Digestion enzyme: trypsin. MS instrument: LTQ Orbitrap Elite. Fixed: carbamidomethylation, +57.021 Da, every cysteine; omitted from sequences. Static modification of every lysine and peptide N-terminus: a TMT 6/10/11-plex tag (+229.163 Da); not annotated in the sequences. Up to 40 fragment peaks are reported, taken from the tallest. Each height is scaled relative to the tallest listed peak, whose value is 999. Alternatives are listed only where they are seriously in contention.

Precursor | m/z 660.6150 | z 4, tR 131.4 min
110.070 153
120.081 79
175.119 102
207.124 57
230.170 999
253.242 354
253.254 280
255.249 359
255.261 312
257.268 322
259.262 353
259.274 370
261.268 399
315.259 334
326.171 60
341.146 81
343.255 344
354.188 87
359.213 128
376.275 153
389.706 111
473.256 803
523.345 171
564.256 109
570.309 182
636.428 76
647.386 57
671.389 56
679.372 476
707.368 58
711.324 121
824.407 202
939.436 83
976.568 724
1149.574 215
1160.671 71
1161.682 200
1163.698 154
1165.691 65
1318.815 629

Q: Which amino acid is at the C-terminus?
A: Arginine (R)

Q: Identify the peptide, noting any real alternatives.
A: ENPHAIIKEPIDIFNGMSR
Certainty: 99%

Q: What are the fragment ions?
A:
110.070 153 immonium H
120.081 79 immonium F
175.119 102 y1
207.124 57 none
230.170 999 cleaved tag
253.242 354 none
253.254 280 none
255.249 359 none
255.261 312 none
257.268 322 none
259.262 353 none
259.274 370 none
261.268 399 none
315.259 334 none
326.171 60 PID internal
341.146 81 none
343.255 344 none
354.188 87 b4++
359.213 128 b1
376.275 153 none
389.706 111 b5++
473.256 803 b2
523.345 171 none
564.256 109 y5
570.309 182 b3
636.428 76 none
647.386 57 none
671.389 56 none
679.372 476 a4
707.368 58 b4
711.324 121 y6
824.407 202 y7
939.436 83 y8
976.568 724 none
1149.574 215 y10
1160.671 71 none
1161.682 200 none
1163.698 154 none
1165.691 65 none
1318.815 629 none

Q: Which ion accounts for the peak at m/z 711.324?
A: Ion y6 is the peak at m/z 711.324: the last 6 residues (FNGMSR), charge 1+.

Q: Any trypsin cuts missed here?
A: Total missed: 1 (after K8).

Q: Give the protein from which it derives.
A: Succinate--CoA ligase [ADP-forming] subunit beta, mitochondrial (MGAL_10B061959, A0A8B6DSZ3), residues 206 to 224.